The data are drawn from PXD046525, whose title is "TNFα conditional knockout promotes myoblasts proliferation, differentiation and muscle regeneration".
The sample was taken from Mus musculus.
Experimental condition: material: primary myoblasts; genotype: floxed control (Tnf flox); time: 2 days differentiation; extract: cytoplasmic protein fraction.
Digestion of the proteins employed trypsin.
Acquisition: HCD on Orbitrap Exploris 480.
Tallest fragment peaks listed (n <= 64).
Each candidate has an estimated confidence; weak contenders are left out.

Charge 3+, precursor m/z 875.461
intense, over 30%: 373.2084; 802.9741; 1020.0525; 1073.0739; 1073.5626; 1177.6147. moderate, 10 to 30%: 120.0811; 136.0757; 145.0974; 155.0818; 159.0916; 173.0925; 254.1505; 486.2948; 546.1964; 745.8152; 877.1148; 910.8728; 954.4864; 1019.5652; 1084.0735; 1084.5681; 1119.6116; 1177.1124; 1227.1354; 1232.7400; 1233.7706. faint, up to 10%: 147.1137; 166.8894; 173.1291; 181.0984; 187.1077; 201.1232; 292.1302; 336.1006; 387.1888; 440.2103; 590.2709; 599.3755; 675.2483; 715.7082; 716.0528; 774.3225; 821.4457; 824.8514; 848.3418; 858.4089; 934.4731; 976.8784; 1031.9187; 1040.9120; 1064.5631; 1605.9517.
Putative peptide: ATVDAEGNFDPRPVETLNVIIPEK
How sure: fairly confident
Elemental formula: C116H186N30O39
Monoisotopic mass: 2623.3493 Da
Backbone bonds with an ion: 10 of 23
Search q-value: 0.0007
Source protein: Ryanodine receptor 1 (Ryr1, E9PZQ0)
Order not shown by the fragments: A1-T2, G7-D10, P11-V19, P22-E23
Fragment assignments: 120.0811 = immonium F, 145.0974 = a2, 147.1137 = y1, 155.0818 = b2-H2O, 173.0925 = b2, 173.1291 = internal-TV-CO, 187.1077 = y3(2+), 201.1232 = internal-TV, 254.1505 = b3-H2O, 373.2084 = y3, 387.1888 = b4, 440.2103 = b5-H2O, 486.2948 = y4, 599.3755 = y5, 802.9741 = y14(2+), 1019.5652 = y18(2+), 1084.0735 = y19(2+), 1084.5681 = y19(2+) 13C, 1119.6116 = y20(2+), 1177.1124 = y21(2+), 1177.6147 = y21(2+) 13C